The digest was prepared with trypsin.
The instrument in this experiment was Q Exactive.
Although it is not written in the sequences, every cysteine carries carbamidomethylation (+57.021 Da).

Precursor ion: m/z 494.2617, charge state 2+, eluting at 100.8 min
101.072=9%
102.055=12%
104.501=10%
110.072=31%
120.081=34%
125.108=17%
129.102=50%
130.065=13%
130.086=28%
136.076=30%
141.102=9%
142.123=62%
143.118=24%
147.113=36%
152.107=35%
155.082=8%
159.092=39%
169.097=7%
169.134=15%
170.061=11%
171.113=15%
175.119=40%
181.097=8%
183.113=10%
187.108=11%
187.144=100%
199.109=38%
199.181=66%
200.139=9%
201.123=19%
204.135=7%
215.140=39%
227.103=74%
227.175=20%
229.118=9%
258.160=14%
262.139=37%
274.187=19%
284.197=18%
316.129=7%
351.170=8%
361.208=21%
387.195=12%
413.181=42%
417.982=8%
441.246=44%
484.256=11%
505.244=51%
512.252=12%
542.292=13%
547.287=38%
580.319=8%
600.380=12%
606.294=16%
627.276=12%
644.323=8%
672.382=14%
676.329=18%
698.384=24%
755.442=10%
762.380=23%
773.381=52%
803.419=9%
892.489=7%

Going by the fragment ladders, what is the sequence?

The precursor, m/z 494.2617 with charge state 2+, has neutral mass 986.509 Da.

y ladder (C-terminus first), start = water + proton (19.018):
y1 147.113: +128.095 = K
y2 262.139: +115.026 = D
y3 361.208: +99.069 = V
y4 547.287: +186.079 = W
y5 676.329: +129.042 = E
y6 773.381: +97.052 = P
MH+ - last y ion: 214.14 = a mass that would fit L/I + T

From these steps alone: [214.14 Da]PEWVDK.

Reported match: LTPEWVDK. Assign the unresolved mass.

214.14 = LT (calculated 214.132)
Whole peptide: calculated 986.507 Da, measured 986.509.

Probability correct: 0.99
Interpreted peaks: 147.113 y1; 262.139 y2; 361.208 y3; 547.287 y4; 676.329 y5; 773.381 y6; 387.195 y6²⁺; 215.140 b2; 129.102 y1-H2O; 130.086 y1-NH3; 187.144 a2; 284.197 a3; 413.181 int. PEW; 512.252 int. PEWV; 627.276 int. PEWVD; 102.055 imm E; 159.092 imm W